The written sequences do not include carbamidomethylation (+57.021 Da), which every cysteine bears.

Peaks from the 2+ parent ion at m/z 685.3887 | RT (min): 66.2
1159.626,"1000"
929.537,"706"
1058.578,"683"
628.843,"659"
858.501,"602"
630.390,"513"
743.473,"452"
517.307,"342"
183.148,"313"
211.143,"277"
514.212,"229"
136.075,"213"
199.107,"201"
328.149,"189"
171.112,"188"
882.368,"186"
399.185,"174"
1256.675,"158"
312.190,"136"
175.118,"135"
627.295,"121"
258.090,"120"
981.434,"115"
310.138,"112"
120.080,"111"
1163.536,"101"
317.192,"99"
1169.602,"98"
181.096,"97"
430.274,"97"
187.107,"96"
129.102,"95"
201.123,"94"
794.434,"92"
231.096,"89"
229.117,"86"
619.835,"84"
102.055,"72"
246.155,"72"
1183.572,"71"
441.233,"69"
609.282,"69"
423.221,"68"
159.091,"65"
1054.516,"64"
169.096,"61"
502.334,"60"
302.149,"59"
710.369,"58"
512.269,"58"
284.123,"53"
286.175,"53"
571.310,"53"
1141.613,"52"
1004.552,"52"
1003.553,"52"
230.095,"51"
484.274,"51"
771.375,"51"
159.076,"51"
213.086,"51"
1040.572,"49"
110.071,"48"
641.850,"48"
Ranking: {"LPTEADILSLAAR": "99%"}
Mods: none
Elemental formula: C60H104N16O20
Theoretical neutral mass: 1368.7613 Da
Intensity explained: 80%
From protein: Interleukin enhancer-binding factor 2 homolog (LOC116308318, A0A6P8J4K0)
Stretches of unproven order: none
Labelled peaks:
| m/z | ion |
|---|---|
| 102.055 | imm(E) |
| 171.112 | internal-PT-CO |
| 175.118 | y1 |
| 181.096 | internal-PT-H2O |
| 183.148 | a2 |
| 199.107 | internal-PT |
| 201.123 | internal-LS |
| 211.143 | b2 |
| 213.086 | internal-TE-H2O |
| 229.117 | internal-DI |
| 231.096 | internal-TE |
| 246.155 | y2 |
| 310.138 | internal-PTE-H2O |
| 312.190 | b3 |
| 317.192 | y3 |
| 328.149 | internal-PTE |
| 399.185 | internal-PTEA |
| 423.221 | b4-H2O |
| 430.274 | y4 |
| 441.233 | b4 |
| 484.274 | a5 |
| 512.269 | b5 |
| 514.212 | internal-PTEAD |
| 517.307 | y5 |
| 571.310 | y11-H2O(2+) |
| 609.282 | b6-H2O |
| 619.835 | y12-H2O(2+) |
| 627.295 | b6 |
| 628.843 | y12(2+) |
| 630.390 | y6 |
| 743.473 | y7 |
| 858.501 | y8 |
| 929.537 | y9 |
| 1040.572 | y10-H2O |
| 1058.578 | y10 |
| 1141.613 | y11-H2O |
| 1159.626 | y11 |
| 1256.675 | y12 |

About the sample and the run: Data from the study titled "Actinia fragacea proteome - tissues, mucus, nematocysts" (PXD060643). Source species: Actinia fragacea. The sample: extract: SDT buffer protein extract, trypsin digest. The sample was digested using trypsin. Instrument for these spectra: Q Exactive HF.